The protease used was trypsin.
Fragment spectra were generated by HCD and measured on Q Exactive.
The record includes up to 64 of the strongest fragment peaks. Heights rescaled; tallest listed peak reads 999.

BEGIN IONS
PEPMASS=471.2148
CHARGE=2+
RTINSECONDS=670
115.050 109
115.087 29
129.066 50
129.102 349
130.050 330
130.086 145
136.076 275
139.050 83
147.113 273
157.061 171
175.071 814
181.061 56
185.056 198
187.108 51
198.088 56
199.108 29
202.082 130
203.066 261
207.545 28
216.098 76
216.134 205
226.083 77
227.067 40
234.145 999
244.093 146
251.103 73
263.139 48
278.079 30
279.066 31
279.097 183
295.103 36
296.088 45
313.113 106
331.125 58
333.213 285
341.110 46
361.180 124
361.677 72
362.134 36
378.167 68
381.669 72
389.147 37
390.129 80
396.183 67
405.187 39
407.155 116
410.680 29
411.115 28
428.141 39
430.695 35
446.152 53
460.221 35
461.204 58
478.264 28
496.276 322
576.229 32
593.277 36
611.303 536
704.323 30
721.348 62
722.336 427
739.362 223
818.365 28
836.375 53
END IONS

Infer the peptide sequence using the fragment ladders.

The precursor at m/z 471.2148, charge 2+, has a neutral mass of 940.415 Da.

y ions read from the C-terminal end; the starting point is water plus a proton (19.018):
y1 147.113: +128.095 = K
y2 234.145: +87.032 = S
y3 333.213: +99.068 = V
y4 496.276: +163.063 = Y
y5 611.303: +115.027 = D
y6 739.362: +128.059 = Q
The gap from the last y ion to the whole peptide (MH+) is 202.06, which corresponds to a gap, perhaps A + M, or C + V, or D + S

The b ions, taken from the N-terminus, build up from a proton (1.007):
b2 203.066: +202.059 = a gap, perhaps A + M, or C + V, or D + S
b3 331.125: +128.059 = Q
b4 446.152: +115.027 = D

The steps fix [gap 202.059]QDYVSK, where a mass stands for residues that they leave open.

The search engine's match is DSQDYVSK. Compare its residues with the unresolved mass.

- DS: calculated 202.059, observed 202.059
Calculated mass 940.414 Da; observed 940.415 Da.

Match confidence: high
Marked peaks: y1 at 147.113, y2 at 234.145, y3 at 333.213, y4 at 496.276, y5 at 611.303, y6 at 739.362, b2 at 203.066, b3 at 331.125, b4 at 446.152, y1-H2O at 129.102, y1-NH3 at 130.086, y2-H2O at 216.134, y4-H2O at 478.264, y6-H2O at 721.348, y6-NH3 at 722.336, y6-H2O^2 at 361.180, y7-NH3^2 at 405.187, b2-H2O at 185.056, b3-H2O at 313.113, b4-H2O at 428.141, a2 at 175.071, int(VS) at 187.108, int(SQ-H2O) at 198.088, int(SQ) at 216.098, int(QD) at 244.093, int(DY-CO) at 251.103, int(YV) at 263.139, int(DY) at 279.097, int(DYV) at 378.167, int(QDY) at 407.155, imm Y at 136.076